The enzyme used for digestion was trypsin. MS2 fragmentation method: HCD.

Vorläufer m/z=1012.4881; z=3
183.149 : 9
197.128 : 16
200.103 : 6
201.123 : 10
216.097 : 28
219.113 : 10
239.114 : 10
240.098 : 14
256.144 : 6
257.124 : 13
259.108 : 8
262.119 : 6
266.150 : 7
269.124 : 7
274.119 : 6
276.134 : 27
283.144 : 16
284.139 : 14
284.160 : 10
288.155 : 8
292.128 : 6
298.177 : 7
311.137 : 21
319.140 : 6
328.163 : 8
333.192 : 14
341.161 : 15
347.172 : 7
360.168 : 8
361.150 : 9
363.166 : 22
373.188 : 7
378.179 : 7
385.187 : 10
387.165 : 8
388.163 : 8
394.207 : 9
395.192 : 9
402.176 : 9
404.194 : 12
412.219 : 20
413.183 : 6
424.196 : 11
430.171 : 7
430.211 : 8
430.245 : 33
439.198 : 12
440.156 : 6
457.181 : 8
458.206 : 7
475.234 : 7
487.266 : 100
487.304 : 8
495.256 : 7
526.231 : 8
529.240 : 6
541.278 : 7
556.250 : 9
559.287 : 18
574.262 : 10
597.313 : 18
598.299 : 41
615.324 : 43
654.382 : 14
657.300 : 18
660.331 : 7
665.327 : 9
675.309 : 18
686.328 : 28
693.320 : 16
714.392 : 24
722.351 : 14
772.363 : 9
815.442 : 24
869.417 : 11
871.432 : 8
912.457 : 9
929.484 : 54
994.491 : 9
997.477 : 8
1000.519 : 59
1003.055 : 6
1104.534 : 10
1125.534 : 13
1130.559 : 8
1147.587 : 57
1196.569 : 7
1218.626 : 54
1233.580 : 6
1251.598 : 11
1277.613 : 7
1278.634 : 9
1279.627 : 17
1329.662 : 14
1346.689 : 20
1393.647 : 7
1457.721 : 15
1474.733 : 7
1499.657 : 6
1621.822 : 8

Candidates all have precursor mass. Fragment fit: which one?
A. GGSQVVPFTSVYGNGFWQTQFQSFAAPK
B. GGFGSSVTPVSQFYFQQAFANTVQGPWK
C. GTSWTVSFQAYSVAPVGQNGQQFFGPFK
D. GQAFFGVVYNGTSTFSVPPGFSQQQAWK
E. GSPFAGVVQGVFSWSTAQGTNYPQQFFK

B, i.e. GGFGSSVTPVSQFYFQQAFANTVQGPWK.

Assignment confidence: 0.90
What each peak is:
- 197.128: internal-PV
- 200.103: internal-QA
- 201.123: internal-VT
- 216.097: internal-SQ
- 219.113: internal-AF
- 256.144: internal-PW-CO
- 257.124: internal-QQ
- 262.119: b(3)+
- 266.150: internal-PVS-H2O
- 274.119: internal-FGS-H2O
- 276.134: internal-QF
- 283.144: internal-FY-CO
- 284.139: internal-PW
- 284.160: internal-PVS
- 288.155: internal-SVT
- 292.128: internal-FGS
- 298.177: internal-VTP
- 311.137: internal-FY
- 319.140: b(4)+
- 328.163: internal-QQA
- 333.192: y(2)+
- 341.161: internal-GPW
- 347.172: internal-QAF
- 363.166: internal-SQF
- 388.163: b(5)-H2O+
- 404.194: internal-FQQ
- 412.219: internal-PVSQ
- 430.245: y(3)+
- 439.198: internal-QFY
- 458.206: internal-FYF
- 487.266: y(4)+
- 526.231: internal-SQFY
- 559.287: internal-PVSQF
- 574.262: b(7)-H2O+
- 598.299: y(5)-NH3+
- 615.324: y(5)+
- 665.327: y(12)-NH3++
- 675.309: b(8)-H2O+
- 693.320: b(8)+
- 714.392: y(6)+
- 722.351: internal-PVSQFY
- 772.363: b(9)-H2O+
- 815.442: y(7)+
- 871.432: b(10)-H2O+
- 912.457: y(8)-NH3+
- 929.484: y(8)+
- 1000.519: y(9)+
- 1104.534: b(12)+
- 1130.559: y(10)-NH3+
- 1147.587: y(10)+
- 1218.626: y(11)+
- 1233.580: b(13)-H2O+
- 1251.598: b(13)+
- 1329.662: y(12)-NH3+
- 1346.689: y(12)+
- 1457.721: y(13)-NH3+
- 1474.733: y(13)+
- 1621.822: y(14)+